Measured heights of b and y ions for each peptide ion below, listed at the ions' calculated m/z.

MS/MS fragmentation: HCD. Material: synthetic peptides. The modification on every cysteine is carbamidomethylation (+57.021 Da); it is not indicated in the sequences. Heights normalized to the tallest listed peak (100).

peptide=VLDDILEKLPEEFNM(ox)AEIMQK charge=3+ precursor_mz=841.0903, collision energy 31
  147.113,"44.0" y1
  213.160,"100.0" b2
  275.171,"35.0" y2
  328.187,"32.7" b3
  406.212,"62.0" y3
  443.214,"75.6" b4
  490.731,"12.8" y8^2
  519.296,"38.4" y4
  556.298,"35.9" b5
  648.339,"32.3" y5
  719.376,"44.7" y6
  741.834,"50.0" y12^2
  771.409,"10.0" b13^2
  798.424,"23.5" b7
  828.430,"10.7" b14^2
  862.423,"30.3" y14^2
  866.411,"25.1" y7
  926.519,"21.7" b8
  926.945,"15.7" y15^2
  980.454,"39.7" y8
  983.487,"48.8" y16^2
  1039.603,"40.1" b9
  1097.542,"13.4" y18^2
  1127.522,"21.3" y9
  1155.056,"47.8" y19^2
  1385.608,"15.2" y11
  1482.660,"72.0" y12

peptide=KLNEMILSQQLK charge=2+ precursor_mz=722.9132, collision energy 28
  147.113,"33.3" y1
  242.186,"26.2" b2
  260.197,"34.9" y2
  356.229,"12.2" b3
  388.255,"17.1" y3
  421.744,"3.8" b7^2
  465.260,"5.9" b8^2
  485.272,"18.1" b4
  516.314,"16.2" y4
  529.289,"1.6" b9^2
  593.318,"12.5" b10^2
  602.324,"1.8" y10^2
  603.346,"70.0" y5
  616.312,"26.6" b5
  649.860,"5.7" b11^2
  658.866,"5.3" y11^2
  716.430,"96.5" y6
  729.396,"49.6" b6
  829.514,"63.7" y7
  842.480,"52.2" b7
  929.512,"18.1" b8
  960.555,"57.7" y8
  1057.571,"22.6" b9
  1089.597,"33.3" y9
  1185.630,"31.7" b10
  1203.640,"100.0" y10
  1298.714,"17.9" b11
  1316.724,"53.0" y11

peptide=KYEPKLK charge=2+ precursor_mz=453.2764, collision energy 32
  147.113,"68.9" y1
  260.197,"43.5" y2
  388.292,"6.8" y3
  389.229,"8.2" y6^2
  421.208,"9.7" b3
  485.345,"97.6" y4
  614.387,"32.8" y5
  646.356,"11.0" b5
  759.440,"17.4" b6
  777.451,"100.0" y6

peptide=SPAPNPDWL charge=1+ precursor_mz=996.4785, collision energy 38
  185.092,"100.0" b2
  256.129,"65.4" b3
  318.181,"70.5" y2
  530.261,"91.9" y4

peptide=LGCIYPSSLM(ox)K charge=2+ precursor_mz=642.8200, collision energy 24
  147.113,"2.7" y1
  171.113,"2.5" b2
  294.148,"3.8" y2
  331.143,"59.0" b3
  339.678,"0.6" y6^2
  407.232,"1.5" y3
  421.210,"0.7" y7^2
  444.228,"15.3" b4
  477.752,"0.1" y8^2
  494.264,"1.3" y4
  557.767,"22.8" y9^2
  581.296,"4.2" y5
  586.278,"3.9" y10^2
  607.291,"18.5" b5
  678.349,"100.0" y6
  704.344,"1.5" b6
  791.376,"0.6" b7
  841.412,"69.3" y7
  878.408,"0.6" b8
  954.496,"20.5" y8
  991.492,"0.5" b9
  1114.527,"2.1" y9
  1138.527,"1.0" b10
  1171.549,"4.7" y10

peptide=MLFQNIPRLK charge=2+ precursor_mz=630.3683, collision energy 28
  147.113,"100.0" y1
  245.132,"25.6" b2
  508.306,"38.1" y8^2
  513.351,"43.7" y4
  740.478,"24.8" y6
  747.386,"18.2" b6
  868.536,"28.2" y7
  1015.605,"22.0" y8

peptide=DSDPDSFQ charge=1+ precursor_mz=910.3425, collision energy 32
  147.076,"71.9" y1
  203.066,"17.3" b2
  294.145,"53.0" y2
  318.093,"30.2" b3
  381.177,"11.3" y3
  415.146,"40.4" b4
  496.204,"4.6" y4
  530.173,"7.8" b5
  593.257,"100.0" y5
  617.205,"34.3" b6
  708.284,"3.8" y6
  764.273,"24.0" b7

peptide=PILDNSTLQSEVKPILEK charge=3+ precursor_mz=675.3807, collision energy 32
  147.113,"32.7" y1
  211.144,"100.0" b2
  276.155,"18.2" y2
  324.228,"25.2" b3
  389.239,"18.7" y3
  439.255,"16.0" b4
  521.811,"7.8" y9^2
  553.298,"4.8" b5
  585.840,"6.5" y10^2
  599.376,"75.1" y5
  640.330,"5.5" b6
  642.382,"10.5" y11^2
  692.906,"12.4" y12^2
  727.471,"24.0" y6
  741.378,"13.0" b7
  793.443,"18.0" y14^2
  826.540,"20.3" y7
  850.957,"35.9" y15^2
  907.499,"63.5" y16^2
  955.582,"18.3" y8
  964.041,"11.4" y17^2
  1042.614,"48.7" y9
  1170.673,"19.8" y10
  1283.757,"9.7" y11

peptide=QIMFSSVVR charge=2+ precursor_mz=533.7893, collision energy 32
  175.119,"13.0" y1
  242.150,"9.6" b2
  274.187,"3.4" y2
  347.698,"1.8" y6^2
  373.190,"1.9" b3
  373.256,"3.4" y3
  413.218,"0.8" y7^2
  460.288,"15.8" y4
  547.320,"62.1" y5
  694.388,"62.6" y6
  825.429,"100.0" y7
  938.513,"6.1" y8

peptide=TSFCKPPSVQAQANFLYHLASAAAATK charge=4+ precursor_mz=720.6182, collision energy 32
  147.113,"75.0" y1
  189.087,"100.0" b2
  248.160,"71.0" y2
  319.198,"36.1" y3
  336.155,"11.1" b3
  361.171,"5.6" b6^2
  390.235,"30.0" y4
  461.272,"25.8" y5
  470.764,"49.2" y10^2
  493.265,"6.8" y14^3
  496.186,"20.2" b4
  502.747,"4.6" b9^2
  532.309,"12.5" y6
  552.296,"31.7" y11^2
  566.776,"8.7" b10^2
  583.309,"6.5" y17^3
  608.838,"13.5" y12^2
  619.341,"45.1" y7
  624.281,"13.9" b5
  682.372,"16.0" y13^2
  690.378,"94.7" y8
  739.394,"26.4" y14^2
  752.731,"35.0" y22^3
  774.912,"42.2" y15^2
  795.429,"9.7" y23^3
  803.462,"61.8" y9
  838.941,"19.8" y16^2
  874.460,"52.1" y17^2
  905.419,"17.1" b8
  938.489,"13.6" y18^2
  940.521,"60.1" y10
  1004.487,"22.0" b9
  1031.539,"16.9" y20^2
  1103.584,"38.8" y11
  1128.592,"52.3" y22^2
  1216.668,"15.4" y12

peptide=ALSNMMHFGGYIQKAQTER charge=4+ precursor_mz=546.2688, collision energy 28
  175.119,"8.1" y1
  185.128,"15.1" b2
  272.160,"2.1" b3
  366.704,"4.1" y6^2
  405.209,"1.7" y3
  430.733,"1.8" y7^2
  487.275,"4.6" y8^2
  512.264,"11.0" y13^3
  533.268,"5.7" y4
  555.944,"5.0" y14^3
  599.624,"8.2" y15^3
  604.305,"16.0" y5
  625.828,"12.2" y11^2
  637.638,"7.3" y16^3
  666.649,"100.0" y17^3
  669.985,"4.6" b18^3
  699.362,"15.3" y12^2
  704.344,"6.7" y18^3
  732.400,"10.7" y6
  767.892,"14.8" y13^2
  833.412,"9.7" y14^2
  860.458,"5.9" y7
  898.932,"5.1" y15^2

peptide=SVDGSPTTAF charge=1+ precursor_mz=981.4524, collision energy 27
  166.086,"1.0" y1
  187.108,"1.6" b2
  237.123,"1.0" y2
  302.135,"1.4" b3
  338.171,"5.4" y3
  359.156,"1.2" b4
  439.219,"1.9" y4
  446.188,"7.3" b5
  536.271,"100.0" y5
  543.241,"2.3" b6
  623.304,"4.1" y6
  644.289,"4.8" b7
  680.325,"1.3" y7
  745.336,"4.4" b8
  795.352,"2.2" y8
  816.373,"8.0" b9
  894.420,"0.2" y9

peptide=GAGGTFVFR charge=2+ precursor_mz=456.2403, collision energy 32
  129.066,"43.4" b2
  175.119,"20.3" y1
  186.087,"9.9" b3
  243.109,"4.1" b4
  284.666,"5.7" y4^2
  322.187,"27.6" y2
  335.190,"1.7" y5^2
  344.156,"1.9" b5
  363.700,"0.2" y6^2
  421.256,"45.6" y3
  491.225,"0.3" b6
  568.324,"56.3" y4
  669.372,"21.0" y5
  726.393,"22.5" y6
  783.415,"100.0" y7
  854.452,"0.2" y8